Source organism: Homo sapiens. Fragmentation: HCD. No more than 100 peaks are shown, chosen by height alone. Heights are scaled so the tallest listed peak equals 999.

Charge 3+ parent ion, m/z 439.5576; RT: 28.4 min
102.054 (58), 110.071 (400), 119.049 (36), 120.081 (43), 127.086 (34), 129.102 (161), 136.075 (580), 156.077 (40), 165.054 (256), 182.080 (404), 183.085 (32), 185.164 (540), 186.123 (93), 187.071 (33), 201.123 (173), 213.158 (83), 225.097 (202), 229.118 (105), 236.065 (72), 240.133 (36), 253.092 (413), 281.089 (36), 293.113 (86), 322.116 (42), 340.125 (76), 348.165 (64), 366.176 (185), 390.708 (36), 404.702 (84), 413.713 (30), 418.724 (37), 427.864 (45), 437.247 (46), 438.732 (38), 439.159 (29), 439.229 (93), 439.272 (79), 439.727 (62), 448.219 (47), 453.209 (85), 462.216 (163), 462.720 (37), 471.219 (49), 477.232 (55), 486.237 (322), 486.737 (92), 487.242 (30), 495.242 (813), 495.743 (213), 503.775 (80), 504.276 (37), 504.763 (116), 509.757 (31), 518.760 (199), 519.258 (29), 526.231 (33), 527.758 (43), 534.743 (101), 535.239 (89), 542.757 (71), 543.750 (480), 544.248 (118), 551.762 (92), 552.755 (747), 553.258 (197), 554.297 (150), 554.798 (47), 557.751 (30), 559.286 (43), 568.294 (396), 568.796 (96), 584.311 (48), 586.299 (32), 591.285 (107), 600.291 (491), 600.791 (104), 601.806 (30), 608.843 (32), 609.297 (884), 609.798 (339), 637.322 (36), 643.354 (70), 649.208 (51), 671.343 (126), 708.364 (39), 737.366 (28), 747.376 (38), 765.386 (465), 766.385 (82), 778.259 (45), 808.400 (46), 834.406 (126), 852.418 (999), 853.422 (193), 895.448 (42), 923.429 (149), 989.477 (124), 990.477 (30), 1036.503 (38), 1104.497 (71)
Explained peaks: 182.080 [y1 +Y]; 637.322 [y5]; 708.364 [y6 +A]; 765.386 [y7 +G]; 852.418 [y8 +S]; 989.477 [y9 +H]; 495.242 [y9 2+]; 1104.497 [y10 +D]; 552.755 [y10 2+]; 213.158 [b2 +VI]; 609.297 [b6]; 418.724 [b8 2+ +AR]; 503.775 [b10 2+ +LG]; 568.294 [b11 2+ +E]; 293.113 [y2-H2O]; 747.376 [y7-H2O]; 834.406 [y8-H2O]; 486.237 [y9-H2O 2+]; 543.750 [y10-H2O 2+]; 600.291 [y11-H2O 2+]; 591.285 [b6-H2O]; 559.286 [b11-H2O 2+]; 185.164 [a2]; 187.071 [GE internal]; 201.123 [ID-CO internal]; 225.097 [HS internal]; 229.118 [ID internal]; 253.092 [DH internal]; 322.116 [DHS-H2O internal]; 340.125 [DHS internal]; 366.176 [IDH internal]; 453.209 [IDHS internal]; 102.054 [imm E]; 110.071 [imm H]; 136.075 [imm Y]; 183.085 [y1 13C]; 486.737 [y9-H2O 2+ 13C]; 487.242 [y9-H2O 2+ 13C2]; 495.743 [y9 2+ 13C]; 504.276 [b10 2+ 13C]; 544.248 [y10-H2O 2+ 13C]; 553.258 [y10 2+ 13C]; 568.796 [b11 2+ 13C]; 600.791 [y11-H2O 2+ 13C]; 766.385 [y7 13C]; 853.422 [y8 13C]; 990.477 [y9 13C]
What it could be:
1. VIDHSGARLGEY	near certain
PTMs: none | Calculated monoisotopic mass: 1315.6521 Da | Bonds covered: 9 of 11 | Protein's organism: Homo sapiens | Measured neutral mass: 1315.651 Da